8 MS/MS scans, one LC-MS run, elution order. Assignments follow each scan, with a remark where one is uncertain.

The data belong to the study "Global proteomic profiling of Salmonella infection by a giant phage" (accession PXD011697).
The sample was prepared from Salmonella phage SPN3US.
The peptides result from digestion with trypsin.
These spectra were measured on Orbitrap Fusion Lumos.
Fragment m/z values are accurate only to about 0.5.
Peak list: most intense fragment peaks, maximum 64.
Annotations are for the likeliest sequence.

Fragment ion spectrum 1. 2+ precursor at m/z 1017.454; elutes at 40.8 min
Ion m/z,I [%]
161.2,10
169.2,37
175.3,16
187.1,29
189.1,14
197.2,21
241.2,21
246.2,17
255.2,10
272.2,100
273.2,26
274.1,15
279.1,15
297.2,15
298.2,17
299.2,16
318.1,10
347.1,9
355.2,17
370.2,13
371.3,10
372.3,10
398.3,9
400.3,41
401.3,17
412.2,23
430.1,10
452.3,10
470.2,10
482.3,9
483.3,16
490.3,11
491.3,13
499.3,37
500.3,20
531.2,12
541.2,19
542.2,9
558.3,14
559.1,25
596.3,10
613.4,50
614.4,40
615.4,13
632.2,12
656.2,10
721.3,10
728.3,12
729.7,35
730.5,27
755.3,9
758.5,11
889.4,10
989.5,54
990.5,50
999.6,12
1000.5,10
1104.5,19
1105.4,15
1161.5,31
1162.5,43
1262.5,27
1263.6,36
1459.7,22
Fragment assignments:
* 272.2 = y2 +PR
* 400.3 = y3 +K
* 499.3 = y4 +V
* 613.4 = y5 +N
* 728.3 = y6 +D
* 989.5 = y8 +TC[Carbamidomethyl]
* 1104.5 = y9 +N[Deamidated]
* 1161.5 = y10 +G
* 1262.5 = y11 +T
* 729.7 = y13^2 +PV
* 189.1 = b2 +GM
* 246.2 = b3 +G
* 255.2 = y2-17
* 482.3 = y4-17
* 596.3 = y5-17
* 558.3 = b6-18
* 559.1 = b6-17
* 656.2 = b7-17
* 755.3 = b8-17
* 161.2 = a2
* 347.1 = a4
* 1105.4 = y9 iso1
Candidate: GMGESNPVTGN[Deamidated]TC[Carbamidomethyl]DNVKPR
P(correct): 70%
Alternatives: GMGESNPVTGNTC[Carbamidomethyl]DN[Deamidated]VKPR (prob. 25%)
Localization is not certain.
Neutral mass: 2032.893 Da

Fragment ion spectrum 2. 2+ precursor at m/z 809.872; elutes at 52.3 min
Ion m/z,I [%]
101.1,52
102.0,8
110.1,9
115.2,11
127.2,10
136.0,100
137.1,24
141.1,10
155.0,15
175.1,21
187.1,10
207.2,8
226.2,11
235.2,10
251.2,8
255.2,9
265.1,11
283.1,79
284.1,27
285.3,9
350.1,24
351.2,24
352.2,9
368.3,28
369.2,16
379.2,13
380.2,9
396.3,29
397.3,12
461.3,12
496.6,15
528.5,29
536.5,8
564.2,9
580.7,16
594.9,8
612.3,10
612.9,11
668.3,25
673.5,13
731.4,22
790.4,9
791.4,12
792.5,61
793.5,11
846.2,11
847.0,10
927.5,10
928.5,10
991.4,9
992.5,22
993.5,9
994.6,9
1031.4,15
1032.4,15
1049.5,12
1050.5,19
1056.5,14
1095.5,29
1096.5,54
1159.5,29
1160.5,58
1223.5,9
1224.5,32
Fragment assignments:
* 175.1 = y1 +R
* 528.5 = y8^2
* 1223.5 = y10 +PA
* 612.3 = y10^2
* 155.0 = b2 +GP
* 283.1 = b3 +Q
* 396.3 = b4 +L
* 564.2 = b6 +PA
* 265.1 = b3-18
* 379.2 = b4-17
* 127.2 = a2
* 255.2 = a3
* 368.3 = a4
Candidate: GPQLPAPNM[Dioxidation]LM[Oxidation]MDR
P(correct): 15%
Alternatives: GPQLPAPNM[Dioxidation]LMM[Oxidation]DR (prob. 10%); GPQLPAPNMLM[Dioxidation]M[Oxidation]DR (prob. 10%); another sequence or form (prob. 65%)
Localization is not certain.
Neutral mass: 1617.729 Da

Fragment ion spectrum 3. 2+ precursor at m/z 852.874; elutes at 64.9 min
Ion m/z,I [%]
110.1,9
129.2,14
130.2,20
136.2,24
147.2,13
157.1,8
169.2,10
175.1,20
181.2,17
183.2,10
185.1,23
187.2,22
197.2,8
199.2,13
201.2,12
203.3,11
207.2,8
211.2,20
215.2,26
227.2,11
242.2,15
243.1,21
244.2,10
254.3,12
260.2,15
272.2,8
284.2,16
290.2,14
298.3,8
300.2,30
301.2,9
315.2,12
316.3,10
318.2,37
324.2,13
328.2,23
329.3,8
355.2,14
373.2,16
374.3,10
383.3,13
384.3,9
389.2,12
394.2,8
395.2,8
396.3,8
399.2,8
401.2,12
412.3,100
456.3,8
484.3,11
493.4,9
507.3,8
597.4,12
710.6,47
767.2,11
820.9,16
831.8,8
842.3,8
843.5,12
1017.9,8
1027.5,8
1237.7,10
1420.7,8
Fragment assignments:
* 147.2 = y1 +K
* 493.4 = y4 +EC[Carbamidomethyl]G
* 842.3 = y7 +SFD
* 324.2 = b2 +YC[Carbamidomethyl]
* 129.2 = y1-18
* 130.2 = y1-17
* 843.5 = p-18^2
Candidate: YC[Carbamidomethyl]GSPIALSFDEC[Carbamidomethyl]GK isolated at M+1
P(correct): 30%
Alternatives: another sequence or form (prob. 70%)
Neutral mass: 1703.733 Da (M+1 peak)

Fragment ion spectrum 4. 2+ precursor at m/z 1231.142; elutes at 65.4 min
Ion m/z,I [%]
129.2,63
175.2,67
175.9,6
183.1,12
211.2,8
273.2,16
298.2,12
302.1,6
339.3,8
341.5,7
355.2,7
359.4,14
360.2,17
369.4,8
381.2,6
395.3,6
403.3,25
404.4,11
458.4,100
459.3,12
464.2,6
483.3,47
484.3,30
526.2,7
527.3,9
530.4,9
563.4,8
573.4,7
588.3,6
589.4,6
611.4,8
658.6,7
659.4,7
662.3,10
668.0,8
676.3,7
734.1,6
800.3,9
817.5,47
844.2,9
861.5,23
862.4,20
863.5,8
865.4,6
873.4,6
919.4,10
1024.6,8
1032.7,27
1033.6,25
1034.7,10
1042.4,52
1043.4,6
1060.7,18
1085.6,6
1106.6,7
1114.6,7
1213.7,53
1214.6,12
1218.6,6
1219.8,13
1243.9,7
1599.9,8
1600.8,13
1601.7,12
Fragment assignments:
* 175.2 = y1 +R
* 403.3 = y3 +LD
* 662.3 = y6 +SGD
* 919.4 = y9 +GSL
* 1218.6 = y12 +ADL
* 1599.9 = y16
* 589.4 = b5
* 861.5 = b8 +SGK
* 273.2 = y2-17
* 458.4 = b4-18
* 800.3 = y16^2 or b16^2
* 1032.7 = y10 or y21-18^2
Candidate: YSKPISGKPNAVADLGSLSGDLDR isolated at M+1
P(correct): 85%
Alternatives: YSKPISGKPN[Deamidated]AVADLGSLSGDLDR (prob. 15%)
Deamidation and a 13C precursor both add about 1 Da.
Matched intensity: 30%; Neutral mass: 2460.269 Da (M+1 peak)

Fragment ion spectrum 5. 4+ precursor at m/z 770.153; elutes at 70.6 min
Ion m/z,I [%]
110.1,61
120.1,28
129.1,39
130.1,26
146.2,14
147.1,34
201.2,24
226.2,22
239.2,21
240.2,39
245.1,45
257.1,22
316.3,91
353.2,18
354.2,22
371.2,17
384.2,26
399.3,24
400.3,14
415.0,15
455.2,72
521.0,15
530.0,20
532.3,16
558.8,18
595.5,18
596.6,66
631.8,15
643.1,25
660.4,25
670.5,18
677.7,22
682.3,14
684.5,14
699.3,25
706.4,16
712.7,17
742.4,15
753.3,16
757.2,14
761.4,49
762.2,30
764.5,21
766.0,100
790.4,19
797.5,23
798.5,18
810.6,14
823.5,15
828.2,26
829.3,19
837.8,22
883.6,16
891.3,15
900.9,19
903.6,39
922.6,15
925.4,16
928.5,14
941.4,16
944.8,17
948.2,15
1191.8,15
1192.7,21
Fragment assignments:
* 147.1 = y1 +K
* 532.3 = y5
* 660.4 = y6 +Q
* 797.5 = y7 +H
* 399.3 = y7^2
* 925.4 = y8 +Q
* 944.8 = y16^2
* 790.4 = y20^3
* 257.1 = b2 +QQ
* 371.2 = b3 +N
* 595.5 = b10^2
* 129.1 = y1-18
* 239.2 = b2-18
* 240.2 = b2-17
* 353.2 = b3-18
* 354.2 = b3-17
* 110.1 = immonium H
Candidate: QQNPQLHETLLTHLEQLQQHQGNTIK isolated at M+1
P(correct): 98%
Alternatives: none in contention
Matched intensity: 26%; Neutral mass: 3076.583 Da (M+1 peak)

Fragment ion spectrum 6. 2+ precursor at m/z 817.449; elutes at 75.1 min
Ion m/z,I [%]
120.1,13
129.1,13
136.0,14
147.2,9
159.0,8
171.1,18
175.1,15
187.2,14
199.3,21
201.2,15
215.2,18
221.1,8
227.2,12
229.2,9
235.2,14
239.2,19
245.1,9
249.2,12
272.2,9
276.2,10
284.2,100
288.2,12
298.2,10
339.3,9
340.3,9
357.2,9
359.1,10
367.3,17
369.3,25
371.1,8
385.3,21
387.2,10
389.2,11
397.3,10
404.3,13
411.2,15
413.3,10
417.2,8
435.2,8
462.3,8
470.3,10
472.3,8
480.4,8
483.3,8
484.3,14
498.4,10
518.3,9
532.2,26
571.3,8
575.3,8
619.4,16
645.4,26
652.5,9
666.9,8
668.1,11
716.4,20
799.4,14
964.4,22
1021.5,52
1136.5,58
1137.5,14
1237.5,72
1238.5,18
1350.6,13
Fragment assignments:
* 175.1 = y1 +R
* 276.2 = y2 +T
* 404.3 = y3 +Q
* 532.2 = y4 +Q
* 645.4 = y5 +L
* 716.4 = y6 +A
* 964.4 = y8 +FT
* 1021.5 = y9 +G
* 1136.5 = y10 +N[Deamidated]
* 1237.5 = y11 +T
* 619.4 = y11^2
* 1350.6 = y12 +I
* 171.1 = b2 +IG
* 284.2 = b3 +I
* 397.3 = b4 +I
* 498.4 = b5 +T
* 387.2 = y3-17
* 666.9 = y12-18^2
* 480.4 = b5-18
* 369.3 = a4
* 470.3 = a5
* 799.4 = b8-18 or y7-18
* 120.1 = immonium F
* 1137.5 = y10 iso1
* 1238.5 = y11 iso1
Candidate: IGIITN[Deamidated]GFTALQQTR
P(correct): 99%
Alternatives: none in contention
Matched intensity: 57%; Neutral mass: 1632.883 Da

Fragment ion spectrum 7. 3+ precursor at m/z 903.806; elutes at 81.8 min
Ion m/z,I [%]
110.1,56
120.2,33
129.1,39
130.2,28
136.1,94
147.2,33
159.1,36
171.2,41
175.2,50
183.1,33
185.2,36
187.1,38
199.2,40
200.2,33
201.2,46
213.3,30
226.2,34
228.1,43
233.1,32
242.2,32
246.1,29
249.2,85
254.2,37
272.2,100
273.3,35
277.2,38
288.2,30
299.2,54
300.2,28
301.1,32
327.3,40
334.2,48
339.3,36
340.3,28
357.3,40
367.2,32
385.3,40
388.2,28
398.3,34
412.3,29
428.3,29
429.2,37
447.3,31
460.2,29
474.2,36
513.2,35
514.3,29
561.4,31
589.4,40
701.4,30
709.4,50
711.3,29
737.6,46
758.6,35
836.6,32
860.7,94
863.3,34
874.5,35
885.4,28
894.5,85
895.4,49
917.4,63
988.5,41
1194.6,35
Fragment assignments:
* 175.2 = y1 +R
* 388.2 = y3 +NV
* 701.4 = y6 +LVT
* 917.4 = y8 +SE
* 988.5 = y9 +A
* 860.7 = y16^2
* 277.2 = b2 +LY
* 334.2 = b3 +G
* 447.3 = b4 +L
* 711.3 = b13^2
* 249.2 = a2
* 110.1 = immonium H
* 136.1 = immonium Y
Candidate: LYGLENSVLHASHLGEASELVTNVR isolated at M+1
P(correct): 90%
Alternatives: none in contention
Matched intensity: 26%; Neutral mass: 2708.396 Da (M+1 peak)

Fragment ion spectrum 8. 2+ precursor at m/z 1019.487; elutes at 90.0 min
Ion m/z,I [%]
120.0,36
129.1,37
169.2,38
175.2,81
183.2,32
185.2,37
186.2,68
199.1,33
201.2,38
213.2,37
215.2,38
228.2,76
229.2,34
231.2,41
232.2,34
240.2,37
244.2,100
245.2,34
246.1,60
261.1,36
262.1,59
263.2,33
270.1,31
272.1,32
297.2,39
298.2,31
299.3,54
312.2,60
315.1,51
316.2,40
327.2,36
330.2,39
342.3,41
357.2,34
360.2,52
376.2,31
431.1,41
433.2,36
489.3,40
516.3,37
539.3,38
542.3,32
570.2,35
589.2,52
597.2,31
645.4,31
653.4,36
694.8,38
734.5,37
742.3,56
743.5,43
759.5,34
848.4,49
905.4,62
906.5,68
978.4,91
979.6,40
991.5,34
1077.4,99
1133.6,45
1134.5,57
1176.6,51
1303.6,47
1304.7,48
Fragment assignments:
* 175.2 = y1 +R
* 433.2 = y3 +EE
* 645.4 = y5 +LV
* 742.3 = y6 +P
* 905.4 = y7 +Y
* 1133.6 = y9 +LD
* 1303.6 = y11 +AV
* 244.2 = b2 +GW
* 357.2 = b3 +L
* 1304.7 = y11 iso1
Candidate: GWLM[Oxidation]DDAVLDYPLVEER isolated at M+1
P(correct): 90%
Alternatives: none in contention
Matched intensity: 19%; Neutral mass: 2036.959 Da (M+1 peak)